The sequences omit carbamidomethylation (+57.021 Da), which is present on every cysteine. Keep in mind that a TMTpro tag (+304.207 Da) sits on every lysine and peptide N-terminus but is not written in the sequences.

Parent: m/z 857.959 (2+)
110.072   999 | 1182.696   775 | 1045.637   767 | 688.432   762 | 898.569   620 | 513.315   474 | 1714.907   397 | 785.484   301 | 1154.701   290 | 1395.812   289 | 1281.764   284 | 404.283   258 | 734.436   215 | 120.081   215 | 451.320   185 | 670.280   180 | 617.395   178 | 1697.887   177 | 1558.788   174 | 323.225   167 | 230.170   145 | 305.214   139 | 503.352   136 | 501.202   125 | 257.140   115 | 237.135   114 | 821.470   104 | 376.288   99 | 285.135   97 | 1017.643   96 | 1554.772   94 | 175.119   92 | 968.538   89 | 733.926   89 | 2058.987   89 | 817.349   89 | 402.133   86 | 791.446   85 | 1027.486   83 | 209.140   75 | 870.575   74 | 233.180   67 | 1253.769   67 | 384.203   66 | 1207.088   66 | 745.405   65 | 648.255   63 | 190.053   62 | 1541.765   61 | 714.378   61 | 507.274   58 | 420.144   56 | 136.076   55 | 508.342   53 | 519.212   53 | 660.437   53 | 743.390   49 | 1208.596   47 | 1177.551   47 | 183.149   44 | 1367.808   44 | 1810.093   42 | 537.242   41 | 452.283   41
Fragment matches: 670.280: y6, 817.349: y7 +F, 1027.486: y9 +PI, 404.283: b1 +V, 503.352: b2 +V, 617.395: b3 +N, 688.432: b4 +A, 785.484: b5 +P, 898.569: b6 +I, 1045.637: b7 +F, 1182.696: b8 +H, 1281.764: b9 +V, 1395.812: b10 +N, 733.926: b11^2+ +A, 791.446: b12^2+ +D, 376.288: a1, 660.437: a4, 870.575: a6, 1017.643: a7, 1154.701: a8, 1253.769: a9, 1367.808: a10, 1714.907: prec, 209.140: internal HV-CO, 237.135: internal HV, 257.140: internal FH-CO, 285.135: internal FH, 384.203: internal FHV, 110.072: imm. H, 120.081: imm. F, 305.214: intact tag
Hits:
#1 VVNAPIFHVNADD, probability 0.99
PTMs: only the fixed ones
Elemental formula: C71[13C]7H120N18[15N]2O23
Share of listed intensity explained: 71%
Cleavages seen: 12 of 12
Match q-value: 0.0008
Precursor neutral mass: 1713.903 Da
Order not shown by the fragments: none

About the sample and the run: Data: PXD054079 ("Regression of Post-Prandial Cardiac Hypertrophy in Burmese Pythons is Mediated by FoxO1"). The sample originates from Python bivittatus. Conditions of this sample: material: heart ventricle tissue; mixed: pooled feeding timepoints (TMT multiplex). Digestion protease: trypsin. The mass spectrometer used for acquisition was Q Exactive HF-X. The software merged each recognised isotope cluster into one peak at charge 1.